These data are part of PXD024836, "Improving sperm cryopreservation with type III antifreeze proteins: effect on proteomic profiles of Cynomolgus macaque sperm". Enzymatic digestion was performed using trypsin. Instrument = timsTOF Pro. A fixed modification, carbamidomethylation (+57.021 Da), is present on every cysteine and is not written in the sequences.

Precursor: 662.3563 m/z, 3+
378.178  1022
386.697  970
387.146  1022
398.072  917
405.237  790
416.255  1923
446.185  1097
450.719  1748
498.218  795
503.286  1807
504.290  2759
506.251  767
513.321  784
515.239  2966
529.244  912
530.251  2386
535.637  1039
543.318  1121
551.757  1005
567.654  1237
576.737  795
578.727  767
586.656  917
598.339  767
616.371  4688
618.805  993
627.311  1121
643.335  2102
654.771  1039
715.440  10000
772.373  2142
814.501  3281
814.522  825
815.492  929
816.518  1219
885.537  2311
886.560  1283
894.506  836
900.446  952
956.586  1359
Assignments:
| m/z | ion |
|---|---|
| 416.255 | y3 |
| 503.286 | y4 |
| 616.371 | y5 |
| 715.440 | y6 |
| 814.522 | y7 |
| 885.537 | y8 |
| 956.586 | y9 |
| 543.318 | y10++ |
| 530.251 | b4 |
| 643.335 | b5 |
| 772.373 | b6 |
| 386.697 | b6++ |
| 900.446 | b7 |
| 450.719 | b7++ |
| 515.239 | b8++ |
| 598.339 | y11-H2O++ |
| 378.178 | b6-NH3++ |
| 627.311 | b11-NH3++ |
| 387.146 | EQE internal |
Candidate sequences:
1. (carb)-TQKEIEQEAAVVLSQLR, 0.55
2. TQK(carb)EIEQEAAVVLSQLR, 0.30
Neutral mass: 1984.047 Da